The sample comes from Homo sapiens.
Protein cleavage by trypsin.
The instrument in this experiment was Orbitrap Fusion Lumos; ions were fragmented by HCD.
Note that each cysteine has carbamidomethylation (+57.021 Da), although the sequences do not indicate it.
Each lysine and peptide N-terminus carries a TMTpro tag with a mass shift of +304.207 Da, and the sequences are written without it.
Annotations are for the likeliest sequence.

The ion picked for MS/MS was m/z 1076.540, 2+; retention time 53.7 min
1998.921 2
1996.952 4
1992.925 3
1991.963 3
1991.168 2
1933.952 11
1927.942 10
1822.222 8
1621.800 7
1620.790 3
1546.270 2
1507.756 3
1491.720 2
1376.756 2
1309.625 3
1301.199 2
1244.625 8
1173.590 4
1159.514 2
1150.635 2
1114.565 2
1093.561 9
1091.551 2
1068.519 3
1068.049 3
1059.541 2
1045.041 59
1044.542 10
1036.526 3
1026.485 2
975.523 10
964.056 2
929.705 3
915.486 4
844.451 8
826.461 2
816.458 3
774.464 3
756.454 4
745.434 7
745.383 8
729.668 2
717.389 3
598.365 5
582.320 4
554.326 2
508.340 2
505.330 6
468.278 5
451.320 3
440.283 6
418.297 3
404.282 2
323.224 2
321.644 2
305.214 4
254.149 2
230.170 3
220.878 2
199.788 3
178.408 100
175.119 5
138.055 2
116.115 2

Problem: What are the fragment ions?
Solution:
175.12 → y_1
305.21 → intact tag
440.28 → a_1
468.28 → b_1
554.33 → a_2
582.32 → b_2
598.37 → y_6
717.39 → a_3
745.38 → b_3
745.43 → y_7
816.46 → a_4
844.45 → b_4
915.49 → b_5
975.52 → y_9
1044.54 → prec-CH4SO++
1173.59 → y_11-CH4SO
1244.63 → y_12-CH4SO
1620.79 → y_15-CH4SO

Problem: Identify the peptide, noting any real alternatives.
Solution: YNYVAM(ox)DTEFPGVVAR, 99%

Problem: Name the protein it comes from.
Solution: CCR4-NOT transcription complex subunit 7 (CNOT7, Q9UIV1), residues 34 to 49.

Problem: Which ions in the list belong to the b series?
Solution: b1, b2, b3, b4 and b5.

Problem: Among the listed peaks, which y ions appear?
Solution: y1, y6, y7 and y9.

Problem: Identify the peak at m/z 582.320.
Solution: m/z 582.320 is identified as b_2, representing the first 2 residues (YN), charge 1+.